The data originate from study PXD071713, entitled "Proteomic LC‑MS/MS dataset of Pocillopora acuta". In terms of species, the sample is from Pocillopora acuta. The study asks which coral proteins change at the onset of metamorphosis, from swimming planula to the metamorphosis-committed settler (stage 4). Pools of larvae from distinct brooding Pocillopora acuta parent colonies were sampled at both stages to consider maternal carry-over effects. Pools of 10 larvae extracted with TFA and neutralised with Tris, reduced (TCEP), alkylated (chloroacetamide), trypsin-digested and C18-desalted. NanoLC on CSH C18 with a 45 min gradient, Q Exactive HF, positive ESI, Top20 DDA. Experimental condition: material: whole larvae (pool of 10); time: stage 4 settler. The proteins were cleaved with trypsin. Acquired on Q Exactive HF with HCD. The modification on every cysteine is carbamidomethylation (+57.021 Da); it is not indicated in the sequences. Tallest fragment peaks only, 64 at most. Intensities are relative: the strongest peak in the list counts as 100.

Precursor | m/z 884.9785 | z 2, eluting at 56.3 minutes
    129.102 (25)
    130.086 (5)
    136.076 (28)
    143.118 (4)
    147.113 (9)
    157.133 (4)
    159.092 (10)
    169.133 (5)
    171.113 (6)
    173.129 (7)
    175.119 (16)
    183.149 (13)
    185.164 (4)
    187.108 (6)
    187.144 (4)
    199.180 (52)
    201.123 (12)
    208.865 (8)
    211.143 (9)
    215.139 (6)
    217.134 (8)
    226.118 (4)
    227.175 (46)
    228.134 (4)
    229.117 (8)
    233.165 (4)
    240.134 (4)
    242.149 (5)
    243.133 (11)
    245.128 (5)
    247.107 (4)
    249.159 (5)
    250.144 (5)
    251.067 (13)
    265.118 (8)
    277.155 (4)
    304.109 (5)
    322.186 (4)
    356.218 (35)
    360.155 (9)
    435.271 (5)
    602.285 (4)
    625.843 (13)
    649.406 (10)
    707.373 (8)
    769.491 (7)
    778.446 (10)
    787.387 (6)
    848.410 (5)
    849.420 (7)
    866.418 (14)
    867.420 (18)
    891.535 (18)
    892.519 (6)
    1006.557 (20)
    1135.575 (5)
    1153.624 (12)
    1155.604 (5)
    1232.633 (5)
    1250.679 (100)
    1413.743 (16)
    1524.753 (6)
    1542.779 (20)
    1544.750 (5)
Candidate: IIEYPFDLETIIFR
Conf.: confident
Could also be: none found
Mods: none | Elemental formula: C86H129N17O23 | Calculated monoisotopic mass: 1767.9447 Da | Precursor error: -1.3 ppm | Intensity explained: 64% | Cleavages seen: 11 of 13 | Precursor neutral mass: 1767.942 Da | Termini: one end was not made by the enzyme | Order not shown by the fragments: T10-I11
What each peak is:
- 136.076: Y immonium
- 175.119: y1
- 187.144: int(TI-CO)
- 199.180: a2
- 201.123: int(DL-CO)
- 215.139: int(TI)
- 217.134: int(PF-CO)
- 227.175: b2
- 229.117: int(DL)
- 243.133: int(IE)
- 245.128: int(PF)
- 322.186: y2
- 356.218: b3
- 360.155: int(PFD)
- 435.271: y3
- 602.285: int(PFDLE)
- 625.843: y10^2+
- 649.406: y5
- 707.373: y11^2+
- 778.446: y6
- 891.535: y7
- 1006.557: y8
- 1153.624: y9
- 1250.679: y10
- 1413.743: y11
- 1542.779: y12